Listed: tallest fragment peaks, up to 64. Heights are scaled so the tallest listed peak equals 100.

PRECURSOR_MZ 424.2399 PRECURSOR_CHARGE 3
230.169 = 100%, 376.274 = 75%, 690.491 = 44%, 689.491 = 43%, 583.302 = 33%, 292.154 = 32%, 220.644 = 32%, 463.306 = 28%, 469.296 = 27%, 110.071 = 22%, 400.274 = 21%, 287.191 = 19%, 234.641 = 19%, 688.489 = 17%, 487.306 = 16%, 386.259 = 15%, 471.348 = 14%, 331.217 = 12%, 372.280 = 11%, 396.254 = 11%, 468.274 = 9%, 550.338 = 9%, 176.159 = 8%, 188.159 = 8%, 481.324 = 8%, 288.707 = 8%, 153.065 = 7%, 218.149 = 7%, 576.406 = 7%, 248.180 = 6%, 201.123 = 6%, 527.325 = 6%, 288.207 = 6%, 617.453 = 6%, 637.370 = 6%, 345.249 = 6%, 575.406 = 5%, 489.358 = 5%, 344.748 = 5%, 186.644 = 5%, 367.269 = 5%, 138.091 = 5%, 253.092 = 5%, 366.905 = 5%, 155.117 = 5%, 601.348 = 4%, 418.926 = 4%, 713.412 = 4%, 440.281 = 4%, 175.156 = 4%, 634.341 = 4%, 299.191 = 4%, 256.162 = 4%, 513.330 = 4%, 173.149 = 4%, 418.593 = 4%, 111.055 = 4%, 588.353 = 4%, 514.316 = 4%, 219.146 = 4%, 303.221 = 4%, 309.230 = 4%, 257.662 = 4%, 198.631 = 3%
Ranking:
  [TMT6plex]-GISM[Oxidation]SSSK[TMT6plex]: 0.99
PTMs: a TMT 6/10/11-plex tag on the N-terminus, oxidation on M4 and a TMT 6/10/11-plex tag on K8 | Theoretical neutral mass: 1269.7004 Da | Explained intensity: 38% | Bonds covered: 7 of 7 | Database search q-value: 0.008 | Protein: Talin-1 (Tln1, P26039) | Protein positions: 1307-1314 | Neutral mass: 1269.698 Da | Stretches of unproven order: none
Annotated peaks: y1 (376.27); y2 (463.31); y3 (550.34); y4 (637.37); b1 (287.19); b2 (400.27); b3 (487.31); b4 (634.34); b3-H2O (469.30); a2 (372.28); cleaved tag (230.17)

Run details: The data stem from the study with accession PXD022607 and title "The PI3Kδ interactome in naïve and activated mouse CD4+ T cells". Sample origin: Mus musculus. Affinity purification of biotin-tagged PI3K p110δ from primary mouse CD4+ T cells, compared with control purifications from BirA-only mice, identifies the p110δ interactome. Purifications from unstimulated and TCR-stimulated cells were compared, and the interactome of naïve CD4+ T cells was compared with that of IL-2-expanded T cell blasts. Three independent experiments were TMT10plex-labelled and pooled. Sample details: material: CD4+ T cell blasts; extract: streptavidin affinity purification; mixed: p110δ-AviTag vs control pull-down, unstimulated vs TCR-stimulated. The proteins had been digested by trypsin. Mass spectrometer Q Exactive Plus, fragmentation HCD.